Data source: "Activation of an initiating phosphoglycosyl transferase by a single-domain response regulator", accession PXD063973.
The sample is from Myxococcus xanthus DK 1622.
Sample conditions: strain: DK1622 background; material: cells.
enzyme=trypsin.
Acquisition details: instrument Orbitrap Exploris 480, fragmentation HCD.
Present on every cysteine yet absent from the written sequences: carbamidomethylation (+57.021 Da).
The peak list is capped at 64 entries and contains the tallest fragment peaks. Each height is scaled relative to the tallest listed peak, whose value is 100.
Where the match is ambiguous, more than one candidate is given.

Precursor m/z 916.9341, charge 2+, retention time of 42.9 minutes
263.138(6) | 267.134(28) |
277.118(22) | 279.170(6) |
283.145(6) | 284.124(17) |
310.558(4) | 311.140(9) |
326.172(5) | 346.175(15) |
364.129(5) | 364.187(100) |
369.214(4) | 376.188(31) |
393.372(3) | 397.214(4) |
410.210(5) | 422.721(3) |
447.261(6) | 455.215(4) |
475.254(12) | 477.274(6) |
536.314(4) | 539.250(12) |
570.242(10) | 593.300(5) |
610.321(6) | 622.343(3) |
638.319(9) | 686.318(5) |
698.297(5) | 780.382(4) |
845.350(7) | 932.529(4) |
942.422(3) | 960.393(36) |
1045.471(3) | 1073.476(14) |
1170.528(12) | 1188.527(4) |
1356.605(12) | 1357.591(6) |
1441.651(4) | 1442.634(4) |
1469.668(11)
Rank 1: DAPLPLDEDQFDIPTF (85%) or something else (15%)
Formula: C84H121N17O29
Theoretical neutral mass: 1831.8516 Da
Mass error: +1.1 ppm
Cleavages seen: 5 of 15
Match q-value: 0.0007
Protein match: Cell division protein FtsZ (ftsZ, Q1D0T7)
Location: 380-395
Protein's organism: Myxococcus xanthus
Precursor neutral mass: 1831.854 Da
Termini: one end was not made by the enzyme
Order taken from the database: D1-P3, P5-D12, T15-F16
What each peak is:
263.138(6) [?] | 267.134(28) [y2] |
277.118(22) [?] | 279.170(6) [?] |
283.145(6) [?] | 284.124(17) [b3] |
310.558(4) [?] | 311.140(9) [?] |
326.172(5) [int. PLD] | 346.175(15) [y3-H2O] |
364.129(5) [?] | 364.187(100) [y3] |
369.214(4) [a4] | 376.188(31) [int. FDI] |
393.372(3) [?] | 397.214(4) [b4] |
410.210(5) [?] | 422.721(3) [?] |
447.261(6) [?] | 455.215(4) [int. PLDE] |
475.254(12) [?] | 477.274(6) [y4] |
536.314(4) [?] | 539.250(12) [?] |
570.242(10) [int. PLDED] | 593.300(5) [?] |
610.321(6) [?] | 622.343(3) [?] |
638.319(9) [?] | 686.318(5) [?] |
698.297(5) [int. PLDEDQ] | 780.382(4) [?] |
845.350(7) [?] | 932.529(4) [?] |
942.422(3) [?] | 960.393(36) [?] |
1045.471(3) [?] | 1073.476(14) [?] |
1170.528(12) [?] | 1188.527(4) [?] |
1356.605(12) [b12] | 1357.591(6) [?] |
1441.651(4) [?] | 1442.634(4) [?] |
1469.668(11) [b13]